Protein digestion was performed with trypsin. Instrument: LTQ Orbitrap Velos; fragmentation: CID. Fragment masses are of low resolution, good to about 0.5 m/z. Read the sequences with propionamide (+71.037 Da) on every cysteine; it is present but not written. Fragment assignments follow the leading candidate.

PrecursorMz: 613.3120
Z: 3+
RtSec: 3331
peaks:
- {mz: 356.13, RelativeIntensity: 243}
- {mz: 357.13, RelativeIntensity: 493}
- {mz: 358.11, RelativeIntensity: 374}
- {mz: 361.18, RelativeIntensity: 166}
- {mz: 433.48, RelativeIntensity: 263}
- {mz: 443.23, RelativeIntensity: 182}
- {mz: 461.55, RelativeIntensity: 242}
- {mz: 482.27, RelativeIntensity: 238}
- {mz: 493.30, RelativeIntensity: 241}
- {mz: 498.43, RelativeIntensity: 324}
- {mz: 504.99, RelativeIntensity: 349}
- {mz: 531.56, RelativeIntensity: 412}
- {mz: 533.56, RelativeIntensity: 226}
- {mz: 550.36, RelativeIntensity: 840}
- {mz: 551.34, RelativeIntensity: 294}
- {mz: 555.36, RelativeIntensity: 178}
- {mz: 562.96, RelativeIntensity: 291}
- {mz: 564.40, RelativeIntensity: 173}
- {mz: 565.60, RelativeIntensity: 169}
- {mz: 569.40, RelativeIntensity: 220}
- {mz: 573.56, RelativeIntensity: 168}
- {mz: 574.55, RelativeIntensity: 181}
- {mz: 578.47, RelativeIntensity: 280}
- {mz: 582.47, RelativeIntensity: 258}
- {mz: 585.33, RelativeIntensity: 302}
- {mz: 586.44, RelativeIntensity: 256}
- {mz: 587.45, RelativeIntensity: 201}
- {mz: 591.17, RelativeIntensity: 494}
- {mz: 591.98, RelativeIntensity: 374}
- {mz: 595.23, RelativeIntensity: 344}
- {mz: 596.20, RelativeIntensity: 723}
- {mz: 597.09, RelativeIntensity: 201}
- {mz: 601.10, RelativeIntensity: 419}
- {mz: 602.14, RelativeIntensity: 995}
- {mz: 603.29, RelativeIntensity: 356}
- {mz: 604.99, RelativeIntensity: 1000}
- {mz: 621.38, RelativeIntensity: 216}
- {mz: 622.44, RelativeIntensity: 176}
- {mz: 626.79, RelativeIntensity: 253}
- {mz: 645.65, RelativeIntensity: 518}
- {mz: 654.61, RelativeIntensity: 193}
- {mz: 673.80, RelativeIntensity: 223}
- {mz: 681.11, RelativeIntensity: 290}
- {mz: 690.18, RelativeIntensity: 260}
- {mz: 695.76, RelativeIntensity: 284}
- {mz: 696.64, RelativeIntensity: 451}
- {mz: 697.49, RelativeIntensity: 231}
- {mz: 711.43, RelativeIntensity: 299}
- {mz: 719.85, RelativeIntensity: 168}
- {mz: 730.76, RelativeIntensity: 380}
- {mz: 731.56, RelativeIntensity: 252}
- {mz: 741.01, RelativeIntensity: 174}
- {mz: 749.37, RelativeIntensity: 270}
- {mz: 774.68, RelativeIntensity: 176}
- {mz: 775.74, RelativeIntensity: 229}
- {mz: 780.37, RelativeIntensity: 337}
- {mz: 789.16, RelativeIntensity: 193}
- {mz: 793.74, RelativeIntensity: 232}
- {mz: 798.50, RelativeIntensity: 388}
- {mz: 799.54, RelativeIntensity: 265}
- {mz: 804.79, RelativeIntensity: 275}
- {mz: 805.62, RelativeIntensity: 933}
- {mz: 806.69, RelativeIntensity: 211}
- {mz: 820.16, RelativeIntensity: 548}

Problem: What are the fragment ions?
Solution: {"711.43": "y(5)+", "798.50": "y(6)+", "504.99": "y(8)++", "533.56": "y(9)++", "654.61": "y(12)++", "690.18": "y(13)++", "789.16": "y(15)++", "361.18": "b(3)+", "531.56": "b(5)+", "564.40": "b(12)++"}

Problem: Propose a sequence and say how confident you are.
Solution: FNVVAAGNGPISYQWSK
Estimated confidence: firm, 98%

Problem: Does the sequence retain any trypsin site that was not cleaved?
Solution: There are none.

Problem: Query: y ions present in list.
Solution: y5, y6, y8, y9, y12, y13 and y15.

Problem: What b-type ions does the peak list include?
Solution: b3, b5 and b12.